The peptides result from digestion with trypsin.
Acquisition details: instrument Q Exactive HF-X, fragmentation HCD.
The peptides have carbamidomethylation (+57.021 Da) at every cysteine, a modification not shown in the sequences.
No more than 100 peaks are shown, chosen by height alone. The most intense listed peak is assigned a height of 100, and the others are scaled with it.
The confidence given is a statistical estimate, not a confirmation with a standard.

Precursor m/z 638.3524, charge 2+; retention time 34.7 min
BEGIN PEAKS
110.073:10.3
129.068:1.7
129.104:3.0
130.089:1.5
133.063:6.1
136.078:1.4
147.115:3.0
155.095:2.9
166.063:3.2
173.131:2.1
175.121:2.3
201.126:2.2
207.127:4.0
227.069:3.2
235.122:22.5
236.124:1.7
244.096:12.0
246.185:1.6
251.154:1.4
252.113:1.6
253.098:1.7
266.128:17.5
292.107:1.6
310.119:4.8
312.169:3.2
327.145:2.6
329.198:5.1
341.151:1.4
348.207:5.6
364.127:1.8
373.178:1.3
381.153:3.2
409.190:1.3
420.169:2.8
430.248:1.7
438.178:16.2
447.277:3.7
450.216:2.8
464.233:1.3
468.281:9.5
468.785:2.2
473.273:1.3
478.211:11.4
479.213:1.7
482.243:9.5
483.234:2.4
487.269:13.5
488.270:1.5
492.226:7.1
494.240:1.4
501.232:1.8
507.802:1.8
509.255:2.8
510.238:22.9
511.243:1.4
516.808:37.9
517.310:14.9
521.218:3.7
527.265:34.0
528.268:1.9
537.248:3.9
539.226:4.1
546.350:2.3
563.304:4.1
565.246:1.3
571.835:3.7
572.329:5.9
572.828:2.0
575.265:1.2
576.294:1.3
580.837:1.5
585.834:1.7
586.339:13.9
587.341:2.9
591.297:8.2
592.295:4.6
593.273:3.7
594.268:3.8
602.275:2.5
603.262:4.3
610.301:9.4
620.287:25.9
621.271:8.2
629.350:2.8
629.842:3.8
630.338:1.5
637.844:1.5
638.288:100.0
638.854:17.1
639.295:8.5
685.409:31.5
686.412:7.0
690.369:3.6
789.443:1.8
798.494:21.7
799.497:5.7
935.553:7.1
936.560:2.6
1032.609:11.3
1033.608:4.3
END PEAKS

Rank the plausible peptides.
{"DQPHIVVGTPGR": 0.99}

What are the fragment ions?
516.808 is y10^2+ | 685.409 is y7 | 235.122 is internal PH | 798.494 is y8 | 517.310 is y10^2+ iso1 | 586.339 is y6 | 487.269 is y5 | 244.096 is b2 | 478.211 is b4 | 1032.609 is y10 | 110.073 is Imm-H | 468.281 is y9^2+ | 591.297 is b5 | 935.553 is y9 | 686.412 is y7 iso1 | 572.329 is y11-NH3^2+ | 799.497 is y8 iso1 | 348.207 is internal PHI | 329.198 is y3 | 592.295 is b5 iso1 | 1033.608 is y10 iso1 | 563.304 is a5 | 207.127 is internal PH-CO | 629.842 is prec-NH3^2+ | 571.835 is y11-H2O^2+ | 447.277 is internal PHIV | 690.369 is b6 | 312.169 is y3-NH3 | 227.069 is b2-NH3 | 587.341 is y6 iso1 | 629.350 is prec-H2O^2+ | 450.216 is a4 | 936.560 is y9 iso1 | 175.121 is y1 | 546.350 is internal PHIVV | 468.785 is y9^2+ iso1 | 572.828 is y11-NH3^2+ iso1 | 507.802 is y10-H2O^2+ | 789.443 is b7 | 479.213 is b4 iso1 | 236.124 is internal PH iso1 | 430.248 is y4 | 488.270 is y5 iso1 | 580.837 is y11^2+ | 630.338 is prec-NH3^2+ iso1 | 251.154 is internal HI | 341.151 is b3

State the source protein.
DEAD-box ATP-dependent RNA helicase CshA (cshA, A0AAW8RAM1, Carnobacterium divergens), residues 123 to 134; number of other genes with the same peptide: 1.

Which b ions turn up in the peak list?
b2, b3, b4, b5, b6 and b7.

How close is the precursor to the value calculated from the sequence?
That is an error of +13.4 ppm, since the calculated m/z is 638.3438.